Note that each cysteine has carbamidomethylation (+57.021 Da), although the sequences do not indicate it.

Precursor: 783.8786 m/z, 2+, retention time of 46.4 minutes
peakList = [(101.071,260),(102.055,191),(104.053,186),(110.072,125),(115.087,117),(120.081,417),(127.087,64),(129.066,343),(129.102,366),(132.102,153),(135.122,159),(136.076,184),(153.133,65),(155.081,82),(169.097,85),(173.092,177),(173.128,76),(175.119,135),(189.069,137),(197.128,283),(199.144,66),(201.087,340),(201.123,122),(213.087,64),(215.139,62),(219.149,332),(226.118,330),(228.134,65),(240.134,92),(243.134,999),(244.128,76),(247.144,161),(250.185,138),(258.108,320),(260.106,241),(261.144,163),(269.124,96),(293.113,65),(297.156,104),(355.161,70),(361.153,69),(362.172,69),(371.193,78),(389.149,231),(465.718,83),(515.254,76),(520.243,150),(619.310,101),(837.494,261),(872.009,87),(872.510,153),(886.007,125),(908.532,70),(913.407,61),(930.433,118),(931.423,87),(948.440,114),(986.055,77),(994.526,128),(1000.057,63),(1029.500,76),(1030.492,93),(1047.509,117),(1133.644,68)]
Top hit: VFDKEGNGTVMGAEL (0.50) or VFDKEGNGTVMGAEI (0.50)
Mass alone cannot separate the I and L versions.
Interpreted peaks (top candidate): 132.10 y1 +L | 261.14 y2 +E | 520.24 y5 +MGA | 247.14 b2 +VF | 362.17 b3 +D | 619.31 b5 +KE | 948.44 b9 | 1047.51 b10 +V | 243.13 y2-H2O | 371.19 y4-H2O | 930.43 b9-H2O | 931.42 b9-NH3 | 465.72 b9-H2O++ | 1029.50 b10-H2O | 1030.49 b10-NH3 | 515.25 b10-H2O++ | 219.15 a2 | 258.11 int. GAE | 260.11 int. MGA | 389.15 int. MGAE | 102.06 immonium E | 104.05 immonium M | 120.08 immonium F

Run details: The sample derives from Mus musculus. Sample details: treatment: pulsed SILAC heavy lysine diet. Protein cleavage by trypsin. Ion dissociation was performed by HCD.